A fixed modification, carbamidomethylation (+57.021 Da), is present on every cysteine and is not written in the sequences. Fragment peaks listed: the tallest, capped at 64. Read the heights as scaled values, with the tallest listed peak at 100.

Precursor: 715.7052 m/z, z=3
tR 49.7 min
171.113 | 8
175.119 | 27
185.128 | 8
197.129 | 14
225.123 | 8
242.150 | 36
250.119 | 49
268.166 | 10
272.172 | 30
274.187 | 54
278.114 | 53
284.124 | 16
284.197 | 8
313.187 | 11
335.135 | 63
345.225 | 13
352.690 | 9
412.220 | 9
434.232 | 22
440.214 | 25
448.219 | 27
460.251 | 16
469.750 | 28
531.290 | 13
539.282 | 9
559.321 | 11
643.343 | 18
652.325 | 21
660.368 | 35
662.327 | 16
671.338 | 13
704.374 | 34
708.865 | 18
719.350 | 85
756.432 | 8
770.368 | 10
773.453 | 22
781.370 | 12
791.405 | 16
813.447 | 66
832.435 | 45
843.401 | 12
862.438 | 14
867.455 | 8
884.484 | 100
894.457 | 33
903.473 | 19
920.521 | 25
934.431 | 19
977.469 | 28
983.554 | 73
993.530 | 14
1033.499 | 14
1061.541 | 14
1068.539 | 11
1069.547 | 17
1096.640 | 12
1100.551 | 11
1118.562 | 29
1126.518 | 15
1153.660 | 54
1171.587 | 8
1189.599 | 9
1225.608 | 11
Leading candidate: IQAAADTITAAGGTAIGMAADVR
Posterior probability: 99%
Close rivals: none in contention
Modifications: none; Explained intensity: 29%; Bonds covered: 14 of 22; Species: Cupriavidus necator
Peak identities: 175.119 [y1], 225.123 [b2-NH3], 242.150 [b2], 274.187 [y2], 313.187 [b3], 460.251 [y4], 531.290 [y5], 643.343 [a7], 662.327 [y6], 671.338 [b7], 719.350 [y7], 832.435 [y8], 867.455 [b9-H2O], 903.473 [y9], 1061.541 [y11], 1100.551 [y12-H2O], 1118.562 [y12], 1171.587 [y13-H2O], 1189.599 [y13], 1225.608 [b14-NH3]

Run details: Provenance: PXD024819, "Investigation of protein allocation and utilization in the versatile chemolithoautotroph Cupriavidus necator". Sample: Cupriavidus necator H16. Recorded for this sample: strain: H16 (DSM 428); genome: GCA_000009285.2; material: whole cells; setting: chemostat steady state; medium: minimal medium, ammonium limitation (fructose carbon source); dilution rate: 0.25 per hour. Digestion enzyme: trypsin. MS2 spectra: HCD, acquired on Q Exactive HF.